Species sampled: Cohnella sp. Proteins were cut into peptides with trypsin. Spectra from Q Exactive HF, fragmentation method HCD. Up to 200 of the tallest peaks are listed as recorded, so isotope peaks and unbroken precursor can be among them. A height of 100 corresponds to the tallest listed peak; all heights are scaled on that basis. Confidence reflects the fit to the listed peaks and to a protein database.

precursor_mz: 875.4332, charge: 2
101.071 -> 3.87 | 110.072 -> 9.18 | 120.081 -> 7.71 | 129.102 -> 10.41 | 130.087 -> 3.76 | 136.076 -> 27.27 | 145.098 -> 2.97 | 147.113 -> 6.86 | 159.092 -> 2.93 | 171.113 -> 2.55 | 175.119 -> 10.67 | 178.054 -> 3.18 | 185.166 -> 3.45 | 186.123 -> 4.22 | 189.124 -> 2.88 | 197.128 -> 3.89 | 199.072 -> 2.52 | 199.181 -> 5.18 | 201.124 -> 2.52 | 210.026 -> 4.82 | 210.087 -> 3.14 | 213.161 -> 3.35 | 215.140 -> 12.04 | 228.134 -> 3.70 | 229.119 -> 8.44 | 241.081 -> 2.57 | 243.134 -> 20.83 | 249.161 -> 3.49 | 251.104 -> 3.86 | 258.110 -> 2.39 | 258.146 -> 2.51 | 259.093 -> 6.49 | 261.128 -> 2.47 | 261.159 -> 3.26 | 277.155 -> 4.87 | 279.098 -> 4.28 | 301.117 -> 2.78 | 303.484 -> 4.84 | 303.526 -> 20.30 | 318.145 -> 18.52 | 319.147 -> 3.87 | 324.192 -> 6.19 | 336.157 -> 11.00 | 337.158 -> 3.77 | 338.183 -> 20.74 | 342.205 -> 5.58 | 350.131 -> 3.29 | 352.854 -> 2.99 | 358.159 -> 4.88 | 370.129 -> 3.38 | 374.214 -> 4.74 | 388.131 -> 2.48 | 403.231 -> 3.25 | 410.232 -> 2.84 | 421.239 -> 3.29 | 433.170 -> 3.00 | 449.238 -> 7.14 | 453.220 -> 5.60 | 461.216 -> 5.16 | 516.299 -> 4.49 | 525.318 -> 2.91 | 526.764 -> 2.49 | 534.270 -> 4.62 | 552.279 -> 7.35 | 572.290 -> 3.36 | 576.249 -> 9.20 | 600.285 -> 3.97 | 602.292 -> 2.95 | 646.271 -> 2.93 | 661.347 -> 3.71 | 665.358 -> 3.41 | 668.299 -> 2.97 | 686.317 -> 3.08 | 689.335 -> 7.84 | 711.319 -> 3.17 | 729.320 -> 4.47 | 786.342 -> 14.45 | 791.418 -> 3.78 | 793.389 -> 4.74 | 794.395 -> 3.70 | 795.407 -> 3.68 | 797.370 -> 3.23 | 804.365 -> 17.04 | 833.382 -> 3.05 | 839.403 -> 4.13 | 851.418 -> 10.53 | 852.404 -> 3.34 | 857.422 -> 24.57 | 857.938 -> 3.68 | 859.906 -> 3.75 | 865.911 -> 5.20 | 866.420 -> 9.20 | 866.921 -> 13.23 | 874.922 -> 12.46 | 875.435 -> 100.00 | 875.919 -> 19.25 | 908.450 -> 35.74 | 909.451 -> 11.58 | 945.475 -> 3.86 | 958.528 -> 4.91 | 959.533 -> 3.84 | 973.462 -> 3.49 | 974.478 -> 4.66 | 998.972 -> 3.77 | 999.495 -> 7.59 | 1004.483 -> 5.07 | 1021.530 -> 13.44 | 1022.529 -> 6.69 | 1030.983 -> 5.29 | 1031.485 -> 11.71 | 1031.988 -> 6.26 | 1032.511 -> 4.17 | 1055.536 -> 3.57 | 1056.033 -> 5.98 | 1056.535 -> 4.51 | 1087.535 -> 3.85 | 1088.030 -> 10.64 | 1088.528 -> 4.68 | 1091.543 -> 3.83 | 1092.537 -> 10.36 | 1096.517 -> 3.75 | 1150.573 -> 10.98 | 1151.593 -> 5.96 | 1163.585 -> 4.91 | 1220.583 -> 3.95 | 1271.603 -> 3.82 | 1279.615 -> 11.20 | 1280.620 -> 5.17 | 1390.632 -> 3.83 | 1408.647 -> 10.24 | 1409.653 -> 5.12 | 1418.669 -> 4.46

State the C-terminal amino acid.
Arginine [R].

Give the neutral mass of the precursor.
Multiplying (m/z − 1.00728) by 2 gives a neutral mass of 1748.852 Da.

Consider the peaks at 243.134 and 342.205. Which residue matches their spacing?
The match is valine (V): gap 99.071, residue mass 99.068.

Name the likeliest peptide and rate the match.
* ELVEEELGGEIVDYR (almost certain, 99%)

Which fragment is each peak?
175.119 (y1 +R); 338.183 (y2 +Y); 552.279 (y4 +VD); 665.358 (y5 +I); 851.418 (y7 +GE); 908.450 (y8 +G); 1021.530 (y9 +L); 1150.573 (y10 +E); 1279.615 (y11 +E); 1408.647 (y12 +E); 243.134 (b2 +EL); 342.205 (b3 +V); 600.285 (b5 +EE); 729.320 (b6 +E); 534.270 (y4-H2O); 1390.632 (y12-H2O); 324.192 (b3-H2O); 711.319 (b6-H2O); 215.140 (a2); 572.290 (a5); 866.420 (precursor-H2O^2); 866.921 (precursor-NH3^2); 875.435 (precursor^2); 228.134 (internal LGG); 358.159 (internal VEE); 388.131 (internal EEE); 136.076 (imm Y); 909.451 (y8+i); 1022.529 (y9+i); 1280.620 (y11+i); 1409.653 (y12+i)